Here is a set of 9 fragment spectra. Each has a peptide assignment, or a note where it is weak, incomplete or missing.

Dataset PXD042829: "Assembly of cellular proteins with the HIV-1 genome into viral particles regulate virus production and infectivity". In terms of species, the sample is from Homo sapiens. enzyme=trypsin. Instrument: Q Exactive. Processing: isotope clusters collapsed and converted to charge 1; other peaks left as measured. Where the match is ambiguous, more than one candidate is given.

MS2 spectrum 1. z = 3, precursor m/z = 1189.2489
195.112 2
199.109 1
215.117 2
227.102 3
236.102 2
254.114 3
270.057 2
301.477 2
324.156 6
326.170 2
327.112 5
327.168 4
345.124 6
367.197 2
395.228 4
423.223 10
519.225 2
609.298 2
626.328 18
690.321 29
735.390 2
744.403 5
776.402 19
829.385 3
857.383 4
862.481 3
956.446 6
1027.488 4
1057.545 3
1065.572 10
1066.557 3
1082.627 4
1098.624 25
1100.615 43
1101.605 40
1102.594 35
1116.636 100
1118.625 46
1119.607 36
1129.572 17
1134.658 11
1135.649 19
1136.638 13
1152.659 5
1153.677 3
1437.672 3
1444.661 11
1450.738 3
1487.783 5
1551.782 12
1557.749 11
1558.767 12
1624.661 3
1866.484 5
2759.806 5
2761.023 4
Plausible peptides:
#1 INSFEEHVASTSAALPSC[Carbamidomethyl]LPPEVPTQLPGQNM[Oxidation]K, probability 90%
Peak assignments: 519.225 -> y4-17, 626.328 -> y6-64, 690.321 -> y6, 776.402 -> y14^2, 829.385 -> a7, 857.383 -> b7, 956.446 -> b8, 1027.488 -> b9, 1065.572 -> y10-64, 1129.572 -> y10, 1444.661 -> b14, 1487.783 -> y14-64, 1551.782 -> y14, 1557.749 -> b15

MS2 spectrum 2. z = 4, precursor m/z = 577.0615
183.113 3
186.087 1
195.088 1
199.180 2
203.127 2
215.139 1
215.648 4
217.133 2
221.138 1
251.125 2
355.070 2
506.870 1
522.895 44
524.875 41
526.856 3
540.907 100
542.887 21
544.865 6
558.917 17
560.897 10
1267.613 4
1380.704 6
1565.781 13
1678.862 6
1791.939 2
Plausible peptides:
#1 LSAELLLGQLNAEHAEADVRR, probability 90%
Peak assignments: 183.113 -> b2-18, 215.648 -> y3^2, 1267.613 -> y11, 1380.704 -> y12, 1565.781 -> y14, 1678.862 -> y15, 1791.939 -> y16

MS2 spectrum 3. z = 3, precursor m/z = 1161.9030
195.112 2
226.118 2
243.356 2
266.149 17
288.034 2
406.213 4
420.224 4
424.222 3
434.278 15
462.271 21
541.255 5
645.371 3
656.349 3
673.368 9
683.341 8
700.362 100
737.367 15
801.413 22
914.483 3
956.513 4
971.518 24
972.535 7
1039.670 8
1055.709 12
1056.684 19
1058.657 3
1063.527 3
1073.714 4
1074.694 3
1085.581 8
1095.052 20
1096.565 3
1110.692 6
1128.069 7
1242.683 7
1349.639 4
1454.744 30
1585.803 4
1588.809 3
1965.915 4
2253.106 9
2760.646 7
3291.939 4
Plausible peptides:
#1 GAM[Oxidation]PPAPVPAGTPAPPGPATM[Oxidation]MPDGTLGLTPPTTER, probability 80%
#2 GAM[Oxidation]PPAPVPAGTPAPPGPATMM[Oxidation]PDGTLGLTPPTTER, probability 5%
Peak assignments (top candidate): 195.112 -> internal PP, 226.118 -> internal PAG, 266.149 -> internal PPA, 406.213 -> b5-64, 420.224 -> internal PAPPG, 424.222 -> internal PAGTP, 462.271 -> internal PPAPV, 673.368 -> b8-64, 683.341 -> y6-17, 700.362 -> y6, 737.367 -> b8, 801.413 -> y7, 914.483 -> y8, 971.518 -> y9, 1063.527 -> b12, 1242.683 -> y12, 1454.744 -> y14, 1585.803 -> y15, 2253.106 -> y22

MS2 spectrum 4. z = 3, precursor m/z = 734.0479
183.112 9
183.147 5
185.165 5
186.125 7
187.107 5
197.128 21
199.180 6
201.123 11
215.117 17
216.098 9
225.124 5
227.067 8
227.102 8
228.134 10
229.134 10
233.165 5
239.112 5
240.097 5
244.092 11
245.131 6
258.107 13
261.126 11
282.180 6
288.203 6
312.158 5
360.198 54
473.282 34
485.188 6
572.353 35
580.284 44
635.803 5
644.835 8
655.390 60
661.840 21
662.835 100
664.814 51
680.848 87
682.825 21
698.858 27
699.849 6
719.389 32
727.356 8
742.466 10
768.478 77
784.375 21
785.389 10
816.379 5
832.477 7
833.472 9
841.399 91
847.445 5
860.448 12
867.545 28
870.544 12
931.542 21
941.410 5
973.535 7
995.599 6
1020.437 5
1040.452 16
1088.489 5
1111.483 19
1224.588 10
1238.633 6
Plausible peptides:
#1 VPEEEKDTNVQVLM[Oxidation]VLGAGR, probability 90%
Peak assignments: 197.128 -> b2, 215.117 -> y2-17, 360.198 -> y4, 473.282 -> y5, 572.353 -> y6, 655.390 -> y7-64, 719.389 -> y7, 768.478 -> y8-64, 832.477 -> y8, 867.545 -> y9-64, 931.542 -> y9, 995.599 -> y10-64

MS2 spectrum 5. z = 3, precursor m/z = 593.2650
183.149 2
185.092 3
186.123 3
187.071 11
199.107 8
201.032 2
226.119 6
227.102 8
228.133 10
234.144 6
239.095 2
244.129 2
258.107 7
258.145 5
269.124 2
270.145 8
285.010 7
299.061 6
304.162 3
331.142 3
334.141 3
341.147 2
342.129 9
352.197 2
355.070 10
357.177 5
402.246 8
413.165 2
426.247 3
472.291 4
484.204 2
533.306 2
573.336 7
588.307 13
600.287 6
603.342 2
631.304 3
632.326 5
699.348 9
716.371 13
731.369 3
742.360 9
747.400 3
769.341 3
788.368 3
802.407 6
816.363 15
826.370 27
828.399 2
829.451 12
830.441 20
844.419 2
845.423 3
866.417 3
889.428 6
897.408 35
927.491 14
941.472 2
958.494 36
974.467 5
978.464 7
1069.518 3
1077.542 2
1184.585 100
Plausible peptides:
#1 GC[Carbamidomethyl]PEDAAVC[Carbamidomethyl]AVDKNGSK, probability 90%
Peak assignments: 234.144 -> y2, 533.306 -> y5, 631.304 -> y6-17, 747.400 -> y7, 978.464 -> y9, 1077.542 -> y10

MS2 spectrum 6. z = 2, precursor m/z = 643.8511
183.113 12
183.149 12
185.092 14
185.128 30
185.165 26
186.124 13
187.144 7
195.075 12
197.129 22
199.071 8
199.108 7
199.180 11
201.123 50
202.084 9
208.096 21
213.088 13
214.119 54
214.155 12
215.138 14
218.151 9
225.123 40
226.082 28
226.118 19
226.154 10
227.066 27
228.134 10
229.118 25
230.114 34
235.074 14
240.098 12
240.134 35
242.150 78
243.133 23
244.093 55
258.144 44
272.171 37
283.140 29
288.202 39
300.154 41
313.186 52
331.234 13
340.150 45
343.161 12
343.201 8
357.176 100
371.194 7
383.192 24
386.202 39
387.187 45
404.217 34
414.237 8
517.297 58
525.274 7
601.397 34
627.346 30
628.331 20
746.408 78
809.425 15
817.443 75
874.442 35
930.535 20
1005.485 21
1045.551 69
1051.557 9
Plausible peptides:
#1 LQDLATQLQEK, probability 99%
Peak assignments: 185.128 -> internal LA, 201.123 -> internal DL-28, 214.155 -> a2, 225.123 -> b2-17, 229.118 -> internal DL, 230.114 -> internal TQ, 242.150 -> b2, 244.093 -> internal QD, 258.144 -> y2-18, 300.154 -> internal DLA, 340.150 -> b3-17, 343.201 -> internal TQL, 357.176 -> b3, 371.194 -> internal LQE, 386.202 -> y3-18, 387.187 -> y3-17, 404.217 -> y3, 414.237 -> internal LATQ, 517.297 -> y4, 627.346 -> y5-18, 628.331 -> y5-17, 746.408 -> y6, 817.443 -> y7, 930.535 -> y8, 1045.551 -> y9

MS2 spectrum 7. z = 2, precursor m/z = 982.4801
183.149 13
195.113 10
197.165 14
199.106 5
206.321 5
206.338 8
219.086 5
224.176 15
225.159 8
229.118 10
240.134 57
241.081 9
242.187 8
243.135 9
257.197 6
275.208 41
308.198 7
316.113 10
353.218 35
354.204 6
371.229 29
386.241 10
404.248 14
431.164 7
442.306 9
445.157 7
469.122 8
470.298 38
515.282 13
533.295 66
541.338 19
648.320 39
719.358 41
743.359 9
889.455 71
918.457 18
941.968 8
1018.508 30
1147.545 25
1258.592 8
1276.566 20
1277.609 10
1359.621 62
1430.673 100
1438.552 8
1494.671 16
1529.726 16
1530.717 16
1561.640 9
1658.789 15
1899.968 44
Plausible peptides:
#1 KLEVAM[Oxidation]EEEGLADEEKK, probability 99%
Peak assignments: 224.176 -> b2-18, 225.159 -> b2-17, 229.118 -> internal EV, 242.187 -> b2, 243.135 -> internal LE, 257.197 -> y2-18, 275.208 -> y2, 316.113 -> internal EEG, 353.218 -> b3-18, 354.204 -> b3-17, 371.229 -> b3, 386.241 -> y3-18, 404.248 -> y3, 442.306 -> a4, 445.157 -> internal EEEG, 470.298 -> b4, 515.282 -> y4-18, 533.295 -> y4, 541.338 -> b5, 648.320 -> y5, 719.358 -> y6, 889.455 -> y8, 1018.508 -> y9, 1147.545 -> y10, 1258.592 -> y11-18, 1359.621 -> y12-64, 1430.673 -> y13-64, 1494.671 -> y13, 1529.726 -> y14-64, 1530.717 -> y14-64 isotope

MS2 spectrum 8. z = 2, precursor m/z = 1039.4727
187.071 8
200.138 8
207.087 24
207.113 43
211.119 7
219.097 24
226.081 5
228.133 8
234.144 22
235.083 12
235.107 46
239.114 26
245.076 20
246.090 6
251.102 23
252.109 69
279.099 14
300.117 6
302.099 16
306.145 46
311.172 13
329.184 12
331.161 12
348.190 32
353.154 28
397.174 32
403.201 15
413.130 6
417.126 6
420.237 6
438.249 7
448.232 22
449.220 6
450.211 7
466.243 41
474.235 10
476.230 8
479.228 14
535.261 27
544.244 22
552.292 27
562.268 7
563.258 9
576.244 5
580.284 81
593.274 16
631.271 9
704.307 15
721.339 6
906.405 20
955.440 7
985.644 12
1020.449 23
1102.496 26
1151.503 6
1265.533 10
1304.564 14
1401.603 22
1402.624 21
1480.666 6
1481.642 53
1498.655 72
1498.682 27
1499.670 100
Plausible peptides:
#1 NLTHNPPSDFSFQNMNSK, probability 99%
Peak assignments: 200.138 -> a2, 228.133 -> b2, 234.144 -> y2, 300.117 -> internal PSD, 311.172 -> b3-18, 329.184 -> b3, 331.161 -> y3-17, 348.190 -> y3, 397.174 -> internal PPSD, 438.249 -> a4, 448.232 -> b4-18, 449.220 -> b4-17, 450.211 -> internal THNP, 466.243 -> b4, 479.228 -> y4, 544.244 -> internal PPSDF, 552.292 -> a5, 562.268 -> b10^2, 563.258 -> b5-17, 576.244 -> y5-17, 580.284 -> b5, 593.274 -> y5, 631.271 -> internal PPSDFS, 704.307 -> y6-17, 721.339 -> y6, 955.440 -> y8, 1102.496 -> y9, 1304.564 -> y11, 1401.603 -> y12, 1480.666 -> y13-18, 1481.642 -> y13-17, 1498.655 -> y13, 1499.670 -> y13 isotope

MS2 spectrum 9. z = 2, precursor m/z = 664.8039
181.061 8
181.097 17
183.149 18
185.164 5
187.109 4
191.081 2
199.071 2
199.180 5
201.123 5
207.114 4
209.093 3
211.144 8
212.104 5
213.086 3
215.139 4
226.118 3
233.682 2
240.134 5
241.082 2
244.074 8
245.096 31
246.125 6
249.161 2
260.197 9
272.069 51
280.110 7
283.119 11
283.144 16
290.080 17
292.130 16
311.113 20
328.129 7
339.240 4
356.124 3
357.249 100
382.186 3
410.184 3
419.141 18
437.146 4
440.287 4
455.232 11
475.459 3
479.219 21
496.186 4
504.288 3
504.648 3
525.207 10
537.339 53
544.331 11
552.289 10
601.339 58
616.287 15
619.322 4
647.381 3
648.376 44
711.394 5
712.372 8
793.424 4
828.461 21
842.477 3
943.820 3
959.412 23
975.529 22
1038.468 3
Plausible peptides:
#1 EC[Carbamidomethyl]FYQPM[Oxidation]PLK, probability 99%
Peak assignments: 260.197 -> y2, 272.069 -> b2-18, 290.080 -> b2, 339.240 -> y3-18, 357.249 -> y3, 419.141 -> b3-18, 437.146 -> b3, 440.287 -> y4-64, 455.232 -> internal PM[Oxidation]PL, 504.288 -> y4, 537.339 -> y5-64, 601.339 -> y5, 712.372 -> y6-17, 828.461 -> y7-64, 975.529 -> y8-64